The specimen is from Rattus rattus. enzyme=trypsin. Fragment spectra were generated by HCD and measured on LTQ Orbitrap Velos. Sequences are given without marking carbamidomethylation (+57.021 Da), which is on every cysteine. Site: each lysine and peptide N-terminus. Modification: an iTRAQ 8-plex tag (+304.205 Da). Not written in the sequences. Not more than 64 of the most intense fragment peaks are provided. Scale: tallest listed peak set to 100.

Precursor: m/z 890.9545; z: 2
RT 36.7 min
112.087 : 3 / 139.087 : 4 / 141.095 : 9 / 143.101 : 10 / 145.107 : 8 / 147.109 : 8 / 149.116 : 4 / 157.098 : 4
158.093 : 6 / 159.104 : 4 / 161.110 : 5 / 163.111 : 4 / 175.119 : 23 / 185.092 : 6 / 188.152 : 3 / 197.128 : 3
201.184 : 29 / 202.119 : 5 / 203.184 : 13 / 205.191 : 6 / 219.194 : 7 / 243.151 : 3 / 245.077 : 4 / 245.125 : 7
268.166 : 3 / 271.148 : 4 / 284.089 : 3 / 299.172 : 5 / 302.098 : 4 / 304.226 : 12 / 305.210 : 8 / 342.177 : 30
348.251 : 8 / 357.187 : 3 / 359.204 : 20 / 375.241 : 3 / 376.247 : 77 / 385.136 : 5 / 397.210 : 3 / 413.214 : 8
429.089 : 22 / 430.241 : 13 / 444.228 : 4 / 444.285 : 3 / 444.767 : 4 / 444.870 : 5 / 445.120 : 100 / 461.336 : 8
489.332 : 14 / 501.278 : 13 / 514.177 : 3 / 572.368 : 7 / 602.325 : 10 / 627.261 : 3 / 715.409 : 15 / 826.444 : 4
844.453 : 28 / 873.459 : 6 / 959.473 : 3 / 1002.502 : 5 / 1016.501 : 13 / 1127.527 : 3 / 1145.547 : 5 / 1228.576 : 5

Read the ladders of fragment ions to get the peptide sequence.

Precursor m/z 890.9545, charge 2+, neutral mass 1779.894 Da.

Take water plus a proton (19.018) as the start and read the y series from the C-terminus:
y1 175.119: +156.101 = R
y3 359.204: +184.085 = a gap, perhaps P + S
y4 430.241: +71.037 = A
y5 501.278: +71.037 = A
y6 602.325: +101.047 = T
y7 715.409: +113.084 = L/I
y8 844.453: +129.044 = E
y9 959.473: +115.020 = D
y10 1016.501: +57.028 = G
y11 1145.547: +129.046 = E
How far from the last y ion to MH+? 635.35 = a stretch that the mass alone does not identify

With a proton (1.007) as the starting point, the b ladder from the N-terminus reads:
b1 376.247: +375.240 = A with the terminal +304.21
b2 489.332: +113.085 = L/I

b 489.332 plus y 1145.547 differs from the neutral mass plus two protons by 147.03 = M(+15.99)

Putting the steps together: ALM(ox)EGDELTAA[184.085 Da]R. This is not a full sequence. Mass does not tell L from I, so L stands for either.

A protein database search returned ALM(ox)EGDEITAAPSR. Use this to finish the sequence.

Gap 184.085 -> PS (184.085)
Whole peptide: calculated 1779.898 Da, measured 1779.894.

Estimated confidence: 0.99
Matched peaks:
m/z 112.087: R-NH3 immonium
m/z 157.098: internal-PS-CO
m/z 158.093: y1-NH3+
m/z 175.119: y1+
m/z 185.092: internal-PS
m/z 245.077: internal-DE
m/z 245.125: y2-NH3+
m/z 284.089: internal-EGD-H2O
m/z 302.098: internal-EGD
m/z 305.210: whole tag
m/z 342.177: y3-NH3+
m/z 348.251: a1+
m/z 359.204: y3+
m/z 376.247: b1+
m/z 413.214: y4-NH3+
m/z 430.241: y4+
m/z 461.336: a2+
m/z 489.332: b2+
m/z 501.278: y5+
m/z 572.368: b3-CH4SO+
m/z 602.325: y6+
m/z 715.409: y7+
m/z 826.444: y8-H2O+
m/z 844.453: y8+
m/z 873.459: b6-CH4SO+
m/z 959.473: y9+
m/z 1002.502: b7-CH4SO+
m/z 1016.501: y10+
m/z 1127.527: y11-H2O+
m/z 1145.547: y11+
m/z 1228.576: y12-CH4SO+